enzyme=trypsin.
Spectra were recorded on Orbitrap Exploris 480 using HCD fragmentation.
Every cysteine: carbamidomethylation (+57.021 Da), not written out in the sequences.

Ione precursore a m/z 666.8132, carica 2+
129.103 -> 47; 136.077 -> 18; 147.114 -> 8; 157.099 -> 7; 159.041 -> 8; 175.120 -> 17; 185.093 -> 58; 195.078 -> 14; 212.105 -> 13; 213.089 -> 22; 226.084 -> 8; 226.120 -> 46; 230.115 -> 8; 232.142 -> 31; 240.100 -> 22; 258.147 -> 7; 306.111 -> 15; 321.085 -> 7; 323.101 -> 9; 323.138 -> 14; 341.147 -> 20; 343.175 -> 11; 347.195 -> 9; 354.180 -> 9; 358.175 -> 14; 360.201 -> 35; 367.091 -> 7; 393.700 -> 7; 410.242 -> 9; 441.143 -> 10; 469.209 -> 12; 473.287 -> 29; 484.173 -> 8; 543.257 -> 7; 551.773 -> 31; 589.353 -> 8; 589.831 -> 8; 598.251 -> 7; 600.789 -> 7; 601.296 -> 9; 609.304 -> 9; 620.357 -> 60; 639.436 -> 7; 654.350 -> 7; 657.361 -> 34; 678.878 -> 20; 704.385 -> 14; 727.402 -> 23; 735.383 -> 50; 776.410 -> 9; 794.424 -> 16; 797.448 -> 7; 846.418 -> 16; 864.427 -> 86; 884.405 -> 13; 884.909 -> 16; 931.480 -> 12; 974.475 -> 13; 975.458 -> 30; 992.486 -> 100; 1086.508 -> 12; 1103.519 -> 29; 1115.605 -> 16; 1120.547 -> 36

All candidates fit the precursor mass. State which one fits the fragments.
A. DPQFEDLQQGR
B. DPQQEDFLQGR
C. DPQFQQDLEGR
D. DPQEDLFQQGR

The answer is B.

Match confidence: near certain, 99%
Ion assignments: {"175.120": "y1", "185.093": "a2", "195.078": "b2-18", "213.089": "b2", "226.120": "internal PQ", "232.142": "y2", "323.138": "b3-18", "341.147": "b3", "343.175": "y3-17", "354.180": "internal PQQ", "360.201": "y3", "469.209": "b4", "473.287": "y4", "551.773": "y9-18(2+)", "598.251": "b5", "600.789": "y10-17(2+)", "601.296": "y10-17(2+) M+1", "609.304": "y10(2+)", "620.357": "y5", "735.383": "y6", "846.418": "y7-18", "864.427": "y7", "974.475": "y8-18", "975.458": "y8-17", "992.486": "y8", "1103.519": "y9-17", "1120.547": "y9"}